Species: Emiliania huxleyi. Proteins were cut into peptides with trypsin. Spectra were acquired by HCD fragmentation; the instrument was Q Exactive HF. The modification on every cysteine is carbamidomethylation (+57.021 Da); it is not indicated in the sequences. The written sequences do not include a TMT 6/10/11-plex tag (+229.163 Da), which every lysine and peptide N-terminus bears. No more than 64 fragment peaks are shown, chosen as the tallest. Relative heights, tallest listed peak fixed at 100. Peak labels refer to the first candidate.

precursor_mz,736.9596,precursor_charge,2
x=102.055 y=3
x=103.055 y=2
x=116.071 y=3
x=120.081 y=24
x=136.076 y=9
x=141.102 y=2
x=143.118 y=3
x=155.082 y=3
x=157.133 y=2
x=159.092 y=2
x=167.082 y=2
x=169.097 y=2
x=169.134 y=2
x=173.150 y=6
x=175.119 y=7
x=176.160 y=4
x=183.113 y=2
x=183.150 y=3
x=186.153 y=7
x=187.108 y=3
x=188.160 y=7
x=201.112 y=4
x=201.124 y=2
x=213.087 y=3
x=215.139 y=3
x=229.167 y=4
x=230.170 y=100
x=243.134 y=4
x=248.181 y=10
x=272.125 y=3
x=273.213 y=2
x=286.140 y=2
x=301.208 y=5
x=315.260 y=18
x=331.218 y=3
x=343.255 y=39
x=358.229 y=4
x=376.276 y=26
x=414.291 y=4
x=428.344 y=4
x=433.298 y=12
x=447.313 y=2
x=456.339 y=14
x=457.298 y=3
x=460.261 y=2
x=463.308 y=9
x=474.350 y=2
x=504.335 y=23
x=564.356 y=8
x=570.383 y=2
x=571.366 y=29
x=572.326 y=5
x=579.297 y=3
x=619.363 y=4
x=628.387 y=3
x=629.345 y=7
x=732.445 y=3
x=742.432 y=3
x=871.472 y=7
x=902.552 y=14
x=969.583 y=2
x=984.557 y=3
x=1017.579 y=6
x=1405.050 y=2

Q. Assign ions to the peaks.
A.
* 376.276 = y1 +K
* 433.298 = y2 +G
* 504.335 = y3 +A
* 619.363 = y4 +D
* 732.445 = y5 +L
* 902.552 = y7 +GI
* 1017.579 = y8 +N[+0.9840]
* 343.255 = b1 +L
* 456.339 = b2 +I
* 571.366 = b3 +N[+0.9840]
* 628.387 = b4 +G
* 969.583 = b7 +ILD
* 315.260 = a1
* 428.344 = a2
* 286.140 = internal-IN[+0.9840]G
* 230.170 = whole tag

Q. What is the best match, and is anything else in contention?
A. LIN[+0.9840]GILDAGK (secure)

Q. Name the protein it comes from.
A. glutamate-1-semialdehyde 2,1-aminomutase (EHUX00137_LOCUS42433, A0A7S3X2I9), residues 379 to 388 (not unique: other genes encoding it, 2).

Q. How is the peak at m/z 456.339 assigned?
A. Peak m/z 456.339 -> b2: the first 2 residues (LI), charge 1+.

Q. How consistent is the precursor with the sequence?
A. Taking 736.9581 as the calculated m/z, the error equals +2.1 ppm.

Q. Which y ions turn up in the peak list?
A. y1, y2, y3, y4, y5, y7 and y8.